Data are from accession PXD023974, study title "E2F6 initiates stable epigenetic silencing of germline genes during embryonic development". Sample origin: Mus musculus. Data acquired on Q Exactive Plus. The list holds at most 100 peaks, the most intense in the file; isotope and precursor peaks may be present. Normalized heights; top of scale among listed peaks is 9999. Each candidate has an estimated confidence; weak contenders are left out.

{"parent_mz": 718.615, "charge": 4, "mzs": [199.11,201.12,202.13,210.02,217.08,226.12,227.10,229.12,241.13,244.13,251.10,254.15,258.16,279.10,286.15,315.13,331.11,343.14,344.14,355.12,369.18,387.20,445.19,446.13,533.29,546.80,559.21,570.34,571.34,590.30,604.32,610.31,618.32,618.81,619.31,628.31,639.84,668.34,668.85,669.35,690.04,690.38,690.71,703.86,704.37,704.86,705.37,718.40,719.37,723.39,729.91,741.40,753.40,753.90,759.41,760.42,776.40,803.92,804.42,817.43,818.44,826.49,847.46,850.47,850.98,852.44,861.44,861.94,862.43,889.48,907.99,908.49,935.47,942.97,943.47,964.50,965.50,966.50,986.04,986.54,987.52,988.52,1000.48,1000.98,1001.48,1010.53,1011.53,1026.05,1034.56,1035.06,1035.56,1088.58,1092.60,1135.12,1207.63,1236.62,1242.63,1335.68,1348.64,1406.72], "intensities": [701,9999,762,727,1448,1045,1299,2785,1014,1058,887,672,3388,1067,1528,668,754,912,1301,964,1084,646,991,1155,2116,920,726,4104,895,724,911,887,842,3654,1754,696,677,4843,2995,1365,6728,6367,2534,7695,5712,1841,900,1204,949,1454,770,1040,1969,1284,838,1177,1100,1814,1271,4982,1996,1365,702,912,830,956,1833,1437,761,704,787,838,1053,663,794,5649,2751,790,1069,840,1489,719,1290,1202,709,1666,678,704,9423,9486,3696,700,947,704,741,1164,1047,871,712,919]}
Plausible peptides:
1. WVTTASLLDYDTVAGADKFGNIC[Carbamidomethyl]VVR, 0.99
Modifications: carbamidomethylation on C23
Chemical formula: C128H199N33O40S
Calculated monoisotopic mass: 2870.4273 Da
Intensity explained: 44%
Bonds covered: 17 of 25
Source protein: Splicing factor 3B subunit 3 (Sf3b3, Q921M3)
Organism: Mus musculus
Fragment matches: 258.16 = a2, 286.15 = b2, 315.13 = internal AGAD, 387.20 = b3, 445.19 = internal GNIC[Carbamidomethyl], 533.29 = y4, 546.80 = y9++, 604.32 = y10++, 628.31 = b6-H2O, 639.84 = y11++, 668.34 = y12++, 668.85 = y12++ isotope, 669.35 = y12++ 2nd isotope, 703.86 = y13++, 704.37 = y13++ isotope, 704.86 = y13++ 2nd isotope, 705.37 = y13++ 3rd isotope, 741.40 = b7-H2O, 753.40 = y14++, 753.90 = y14++ isotope, 759.41 = b7, 760.42 = y6, 803.92 = y15++, 804.42 = y15++ isotope, 817.43 = y7, 818.44 = y7 isotope, 852.44 = y16-H2O++, 861.44 = y16++, 861.94 = y16++ isotope, 862.43 = y16++ 2nd isotope, 942.97 = y17++, 943.47 = y17++ isotope, 964.50 = y8, 965.50 = y8 isotope, 966.50 = y8 2nd isotope, 987.52 = b9, 988.52 = b9 isotope, 1000.48 = y18++, 1000.98 = y18++ isotope, 1001.48 = y18++ 2nd isotope, 1092.60 = y9, 1207.63 = y10, 1335.68 = y12, 1348.64 = b12-H2O, 1406.72 = y13